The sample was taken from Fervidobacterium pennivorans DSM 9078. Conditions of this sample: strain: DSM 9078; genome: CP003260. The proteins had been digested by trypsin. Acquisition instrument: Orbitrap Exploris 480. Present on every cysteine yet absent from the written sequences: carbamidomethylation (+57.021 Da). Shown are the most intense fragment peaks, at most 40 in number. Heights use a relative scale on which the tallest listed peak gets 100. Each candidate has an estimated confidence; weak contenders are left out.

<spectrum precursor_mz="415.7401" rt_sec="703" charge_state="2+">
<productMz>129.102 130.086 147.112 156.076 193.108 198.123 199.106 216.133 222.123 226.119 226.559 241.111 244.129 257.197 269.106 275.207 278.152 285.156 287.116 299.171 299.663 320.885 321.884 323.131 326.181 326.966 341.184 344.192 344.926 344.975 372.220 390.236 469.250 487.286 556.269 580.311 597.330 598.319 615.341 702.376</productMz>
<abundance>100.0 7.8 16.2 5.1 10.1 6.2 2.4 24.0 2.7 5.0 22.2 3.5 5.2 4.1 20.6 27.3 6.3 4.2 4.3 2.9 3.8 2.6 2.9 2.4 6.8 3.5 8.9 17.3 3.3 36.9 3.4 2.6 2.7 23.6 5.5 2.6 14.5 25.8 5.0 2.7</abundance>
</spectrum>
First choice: SKQPDKK (prob. 0.99)
Modifications: none; Elemental formula: C35H63N11O12; Monoisotopic mass: 829.4658 Da; Precursor mass error: -0.1 ppm; Bond coverage: 6 of 6; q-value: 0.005; Measured neutral mass: 829.466 Da
Assigned peaks:
129.102 y1-18
275.207 y2
598.319 y5-17
216.133 b2
487.286 y4
344.192 b3
147.112 y1
597.330 y5-18
341.184 internal PDK
130.086 y1-17
326.181 b3-18
198.123 b2-18
556.269 b5
244.129 internal DK
615.341 y5
226.119 internal QP
257.197 y2-18
299.663 y5-17^2
372.220 y6^2
299.171 y5-18^2
390.236 y3
199.106 b2-17